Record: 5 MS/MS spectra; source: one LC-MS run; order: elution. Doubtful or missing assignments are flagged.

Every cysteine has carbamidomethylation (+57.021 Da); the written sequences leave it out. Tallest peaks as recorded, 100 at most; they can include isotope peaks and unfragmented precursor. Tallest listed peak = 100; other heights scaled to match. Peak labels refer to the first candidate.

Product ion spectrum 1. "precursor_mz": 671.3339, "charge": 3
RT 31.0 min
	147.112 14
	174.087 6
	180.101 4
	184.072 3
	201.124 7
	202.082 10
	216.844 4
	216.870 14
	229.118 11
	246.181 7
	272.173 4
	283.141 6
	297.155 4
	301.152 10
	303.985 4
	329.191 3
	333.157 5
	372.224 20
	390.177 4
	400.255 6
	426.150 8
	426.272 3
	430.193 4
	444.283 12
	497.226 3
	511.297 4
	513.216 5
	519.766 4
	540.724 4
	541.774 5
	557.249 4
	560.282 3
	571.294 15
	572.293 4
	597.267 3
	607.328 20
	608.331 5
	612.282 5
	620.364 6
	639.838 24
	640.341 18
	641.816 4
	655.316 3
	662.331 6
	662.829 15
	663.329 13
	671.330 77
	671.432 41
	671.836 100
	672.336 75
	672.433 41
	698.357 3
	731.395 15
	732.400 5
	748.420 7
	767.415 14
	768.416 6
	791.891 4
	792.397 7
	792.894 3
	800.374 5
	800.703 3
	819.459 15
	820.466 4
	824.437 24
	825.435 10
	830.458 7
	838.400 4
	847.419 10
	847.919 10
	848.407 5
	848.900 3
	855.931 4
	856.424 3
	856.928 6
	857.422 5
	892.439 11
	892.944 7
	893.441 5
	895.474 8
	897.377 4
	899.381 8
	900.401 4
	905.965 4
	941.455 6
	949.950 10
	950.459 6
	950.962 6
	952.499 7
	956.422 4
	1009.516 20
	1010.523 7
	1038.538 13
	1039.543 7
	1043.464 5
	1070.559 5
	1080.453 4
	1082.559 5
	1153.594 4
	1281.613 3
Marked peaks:
147.112: y1 +K
246.181: y2 +V
511.297: y4 +HQ
1038.538: y9
519.766: y9^2
1281.613: y11 +EN
791.891: y14^2 +TSI
855.931: y15^2 +Q
202.082: b2 +NS
301.152: b3 +V
847.419: y15-NH3^2
184.072: b2-H2O
283.141: b3-H2O
956.422: b9-NH3
174.087: a2
792.397: y14^2 13C
792.894: y14^2 13C2
847.919: y15-NH3^2 13C
1039.543: y9 13C
Interpretation: NSVQTSIENPTNSQHQVK via the M+1 peak
Estimated confidence: 0.99

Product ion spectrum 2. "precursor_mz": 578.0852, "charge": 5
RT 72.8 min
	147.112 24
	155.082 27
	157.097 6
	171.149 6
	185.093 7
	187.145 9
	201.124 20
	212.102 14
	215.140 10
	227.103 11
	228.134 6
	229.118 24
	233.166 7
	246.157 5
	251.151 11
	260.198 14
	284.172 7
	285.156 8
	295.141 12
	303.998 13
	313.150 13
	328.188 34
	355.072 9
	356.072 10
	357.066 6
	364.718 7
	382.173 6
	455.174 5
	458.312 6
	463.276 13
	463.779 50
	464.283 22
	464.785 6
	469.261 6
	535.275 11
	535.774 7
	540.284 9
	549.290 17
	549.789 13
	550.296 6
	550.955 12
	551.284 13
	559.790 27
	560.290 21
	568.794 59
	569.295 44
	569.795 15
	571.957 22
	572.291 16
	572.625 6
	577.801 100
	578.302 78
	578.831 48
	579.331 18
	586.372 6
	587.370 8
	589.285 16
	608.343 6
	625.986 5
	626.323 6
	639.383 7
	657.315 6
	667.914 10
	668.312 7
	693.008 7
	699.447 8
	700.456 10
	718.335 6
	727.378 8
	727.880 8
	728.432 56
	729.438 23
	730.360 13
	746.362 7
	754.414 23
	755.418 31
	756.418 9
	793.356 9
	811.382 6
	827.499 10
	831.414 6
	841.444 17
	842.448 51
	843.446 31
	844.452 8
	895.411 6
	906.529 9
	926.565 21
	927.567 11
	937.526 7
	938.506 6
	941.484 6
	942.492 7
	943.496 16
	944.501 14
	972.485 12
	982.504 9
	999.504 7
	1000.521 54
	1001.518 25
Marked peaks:
147.112: y1 +K
284.172: y2 +H
639.383: y5 +ELI
754.414: y6 +D
982.504: y8 +EV
535.275: y9^2 +S
727.378: y13^2
625.986: y17^3
811.382: b8
793.356: b8-H2O
171.149: a2
535.774: y9^2 13C
626.323: y17^3 13C
727.880: y13^2 13C
Interpretation: VVHAMDGTAEN[+0.9840]GIHPLSSSEVDELIHK
Estimated confidence: 0.80
Alternatives: something unlisted (prob. 0.20)

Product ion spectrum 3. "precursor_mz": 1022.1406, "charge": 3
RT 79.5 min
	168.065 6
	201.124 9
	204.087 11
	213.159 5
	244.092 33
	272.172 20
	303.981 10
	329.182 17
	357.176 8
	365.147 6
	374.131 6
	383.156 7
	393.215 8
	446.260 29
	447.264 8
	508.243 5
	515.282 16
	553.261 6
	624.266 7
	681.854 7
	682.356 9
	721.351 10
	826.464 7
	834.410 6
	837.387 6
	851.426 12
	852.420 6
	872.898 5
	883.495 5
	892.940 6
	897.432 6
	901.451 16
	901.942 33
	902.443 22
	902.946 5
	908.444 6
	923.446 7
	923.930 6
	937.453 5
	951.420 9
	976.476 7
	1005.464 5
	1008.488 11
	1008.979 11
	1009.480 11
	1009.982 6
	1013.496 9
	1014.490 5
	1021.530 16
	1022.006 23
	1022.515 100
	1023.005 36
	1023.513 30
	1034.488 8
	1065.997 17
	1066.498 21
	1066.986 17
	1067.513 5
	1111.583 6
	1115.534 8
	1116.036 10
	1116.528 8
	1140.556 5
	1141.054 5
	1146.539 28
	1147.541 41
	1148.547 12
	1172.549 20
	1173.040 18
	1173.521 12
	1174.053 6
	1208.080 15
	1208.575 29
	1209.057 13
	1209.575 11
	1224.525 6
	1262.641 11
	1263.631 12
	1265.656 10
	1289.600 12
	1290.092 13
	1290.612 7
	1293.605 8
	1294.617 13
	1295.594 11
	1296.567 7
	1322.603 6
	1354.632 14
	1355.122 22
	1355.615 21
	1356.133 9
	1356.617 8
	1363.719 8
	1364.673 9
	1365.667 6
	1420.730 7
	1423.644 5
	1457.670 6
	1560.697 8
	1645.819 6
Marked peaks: no ion series assigned
Interpretation: unidentified

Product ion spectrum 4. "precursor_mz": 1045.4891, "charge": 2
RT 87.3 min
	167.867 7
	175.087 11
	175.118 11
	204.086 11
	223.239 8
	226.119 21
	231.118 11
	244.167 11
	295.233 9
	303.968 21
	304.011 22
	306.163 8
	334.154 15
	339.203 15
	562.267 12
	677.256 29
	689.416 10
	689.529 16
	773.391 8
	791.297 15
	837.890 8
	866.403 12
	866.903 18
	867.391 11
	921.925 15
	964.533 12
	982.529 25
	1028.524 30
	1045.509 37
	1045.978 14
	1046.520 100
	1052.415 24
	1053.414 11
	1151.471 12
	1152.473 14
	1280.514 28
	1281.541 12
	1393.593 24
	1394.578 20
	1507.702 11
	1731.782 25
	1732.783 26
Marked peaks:
175.118: y1 +R
791.297: y6
1052.415: y8 +NF
1151.471: y9 +V
1280.514: y10 +E
1393.593: y11 +L
1731.782: y14 +PQI
866.403: y14^2
231.118: b2 +VM
921.925: y15-NH3^2
339.203: internal PQI
866.903: y14^2 13C
1053.414: y8 13C
1152.473: y9 13C
1732.783: y14 13C
Interpretation: VMQPQILEVNFN[+0.9840]PDCER
Estimated confidence: 0.70
Alternatives: something unlisted (prob. 0.30)

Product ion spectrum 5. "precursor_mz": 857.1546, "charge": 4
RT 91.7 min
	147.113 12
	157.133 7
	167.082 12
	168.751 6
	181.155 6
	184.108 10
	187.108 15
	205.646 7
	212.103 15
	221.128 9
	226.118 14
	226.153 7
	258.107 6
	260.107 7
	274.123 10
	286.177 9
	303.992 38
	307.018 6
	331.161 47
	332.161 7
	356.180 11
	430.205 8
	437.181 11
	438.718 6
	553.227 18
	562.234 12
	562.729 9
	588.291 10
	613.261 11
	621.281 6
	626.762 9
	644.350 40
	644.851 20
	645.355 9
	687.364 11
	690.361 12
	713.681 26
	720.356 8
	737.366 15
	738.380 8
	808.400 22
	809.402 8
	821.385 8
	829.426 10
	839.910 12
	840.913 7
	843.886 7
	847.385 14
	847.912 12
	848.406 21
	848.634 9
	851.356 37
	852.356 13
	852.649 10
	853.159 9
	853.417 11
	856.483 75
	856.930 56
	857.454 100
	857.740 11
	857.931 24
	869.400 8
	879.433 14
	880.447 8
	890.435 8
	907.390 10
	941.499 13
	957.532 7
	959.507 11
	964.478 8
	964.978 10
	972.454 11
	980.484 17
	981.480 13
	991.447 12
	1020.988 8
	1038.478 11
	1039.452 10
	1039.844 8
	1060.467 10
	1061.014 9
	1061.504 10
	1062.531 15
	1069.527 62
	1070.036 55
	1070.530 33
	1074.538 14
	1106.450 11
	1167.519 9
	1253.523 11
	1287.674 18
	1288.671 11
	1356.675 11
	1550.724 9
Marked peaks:
331.161: y3 +PQS
588.291: y5 +EK
687.364: y6 +V
1062.531: y9 +FEV
1287.674: y11 +PK
644.350: y11^2
839.910: y14^2 +FED
890.435: y15^2 +T
1020.988: y17^2 +NF
1069.527: y18^2 +P
260.107: b2 +QM
1039.452: b9
221.128: y4-H2O^2
1061.014: y18-NH3^2
907.390: b8-H2O
562.234: b10-NH3^2
1060.467: b18-H2O^2
852.649: parent-NH3^4
644.851: y11^2 13C
645.355: y11^2 13C2
1070.036: y18^2 13C
1070.530: y18^2 13C2
1288.671: y11 13C
Interpretation: QMYGKADMNTFPNFTFEDPKFEVVEKPQS via the M+1 peak
Estimated confidence: 0.90

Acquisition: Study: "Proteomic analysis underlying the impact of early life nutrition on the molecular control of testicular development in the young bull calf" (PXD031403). The sample was sourced from Bos taurus. Sample conditions: material: testes parenchyma. Digestion protease: trypsin. The spectra come from Q Exactive, and fragmentation was by HCD.